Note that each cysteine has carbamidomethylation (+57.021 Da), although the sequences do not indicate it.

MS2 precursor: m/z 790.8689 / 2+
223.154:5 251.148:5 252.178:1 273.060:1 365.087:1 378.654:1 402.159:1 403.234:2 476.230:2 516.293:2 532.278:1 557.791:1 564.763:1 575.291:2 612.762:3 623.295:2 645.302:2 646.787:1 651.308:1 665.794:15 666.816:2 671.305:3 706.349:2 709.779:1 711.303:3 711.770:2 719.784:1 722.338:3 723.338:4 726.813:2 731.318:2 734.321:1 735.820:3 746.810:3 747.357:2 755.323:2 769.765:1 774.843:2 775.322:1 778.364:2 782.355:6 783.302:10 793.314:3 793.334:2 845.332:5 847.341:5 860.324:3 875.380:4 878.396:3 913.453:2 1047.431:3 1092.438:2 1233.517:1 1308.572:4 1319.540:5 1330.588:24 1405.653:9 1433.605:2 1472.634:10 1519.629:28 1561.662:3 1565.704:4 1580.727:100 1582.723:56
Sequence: HLPSVGDGDNADVER
Confidence: 0.99
Modifications: none | Elemental formula: C64H101N21O26 | Share of listed intensity explained: 45% | Bonds covered: 7 of 14 | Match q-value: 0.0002 | Measured neutral mass: 1579.723 Da | Order taken from the database: S4-V5, G6-D7, G8-D9, N10-D12, V13-R15
Peaks accounted for: a2 223.154; b2 251.148; y3 403.234; b5-H2O 516.293; y13²⁺ 665.794; b7 706.349; y14²⁺ 722.338; p-NH3²⁺ 782.355; y8 875.380; b9 878.396; y10 1047.431; y12 1233.517; y13 1330.588; p 1580.727

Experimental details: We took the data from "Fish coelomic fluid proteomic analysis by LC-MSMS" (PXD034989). Protein digestion was performed with trypsin. Acquired on timsTOF Pro.